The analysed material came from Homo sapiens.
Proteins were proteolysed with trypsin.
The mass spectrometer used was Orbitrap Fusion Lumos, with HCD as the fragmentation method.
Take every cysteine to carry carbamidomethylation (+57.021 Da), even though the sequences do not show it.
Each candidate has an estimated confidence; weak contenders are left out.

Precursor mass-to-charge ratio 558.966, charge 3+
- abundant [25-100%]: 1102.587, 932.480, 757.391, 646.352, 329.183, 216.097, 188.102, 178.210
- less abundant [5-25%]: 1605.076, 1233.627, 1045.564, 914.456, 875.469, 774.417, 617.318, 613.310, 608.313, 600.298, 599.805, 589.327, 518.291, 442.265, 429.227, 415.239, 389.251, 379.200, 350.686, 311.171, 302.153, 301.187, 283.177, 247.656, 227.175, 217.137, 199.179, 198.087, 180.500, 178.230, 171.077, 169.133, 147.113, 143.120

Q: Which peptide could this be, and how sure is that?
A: NTLIMGLGTQGAEK(+114.04)K (0.99)

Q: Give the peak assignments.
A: y1 at 147.113, a2 at 188.102, b2-18 at 198.087, int(LI-28) at 199.179, b2 at 216.097, int(LI) at 227.175, a3 at 301.187, int(IMG) at 302.153, b3-18 at 311.171, b3 at 329.183, y6-17^2+ at 379.200, y2 at 389.251, int(LIMG) at 415.239, y7-18^2+ at 429.227, b4 at 442.265, y3 at 518.291, y4 at 589.327, y11-18^2+ at 608.313, y11^2+ at 617.318, y5 at 646.352, y6-17 at 757.391, y6 at 774.417, y8 at 932.480, y9 at 1045.564, y10 at 1102.587, y11 at 1233.627

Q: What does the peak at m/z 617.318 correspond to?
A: The identity of the m/z 617.318 peak is y11^2+: the last 11 residues (MGLGTQGAEKK), charge 2+.

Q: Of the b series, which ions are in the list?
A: b2, b3 and b4.

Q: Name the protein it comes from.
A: E3 ubiquitin-protein ligase MIB1 (MIB1, Q86YT6), residues 736 to 750.